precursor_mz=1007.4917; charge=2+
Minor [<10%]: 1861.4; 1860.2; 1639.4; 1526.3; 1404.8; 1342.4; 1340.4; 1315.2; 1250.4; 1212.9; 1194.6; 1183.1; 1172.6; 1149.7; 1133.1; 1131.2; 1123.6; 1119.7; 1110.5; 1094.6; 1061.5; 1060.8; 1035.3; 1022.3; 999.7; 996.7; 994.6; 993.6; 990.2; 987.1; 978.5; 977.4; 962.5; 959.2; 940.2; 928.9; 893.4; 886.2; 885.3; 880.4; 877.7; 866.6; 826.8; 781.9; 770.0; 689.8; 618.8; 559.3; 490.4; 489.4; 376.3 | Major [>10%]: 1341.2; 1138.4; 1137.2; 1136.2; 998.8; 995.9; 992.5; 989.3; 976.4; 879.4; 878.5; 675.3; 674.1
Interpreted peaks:
376.3	y1
489.4	y2
559.3	b3
674.1	b4
675.3	b4 isotope
878.5	y5
976.4	y6-NH3
977.4	y6-NH3 isotope
998.8	prec-H2O++
1136.2	b8
1340.4	y9
Candidate sequences:
  [TMT6plex]-AEEDSMEDPYELK[TMT6plex]: 99%
Molecular formula: C81[13C]8H138N16[15N]2O32S
Precursor error: +1.7 ppm
Bonds covered: 5 of 12
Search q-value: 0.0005
Protein: Protein piccolo (Pclo, Q9QYX7)
Order not shown by the fragments: A1-E3, S5-D8, P9-E11

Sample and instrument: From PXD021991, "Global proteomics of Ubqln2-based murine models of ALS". The study's record names Homo sapiens and Mus musculus. Sample details: material: hippocampus; tmt channels: Ubqln2 knockout and wild type littermates mixed; method: TMT10-plex SPS-MS3, Orbitrap Fusion; fraction: 4. Cleaved with trypsin. Fragment ions were generated by CID. Fragment tolerance: 0.5 m/z.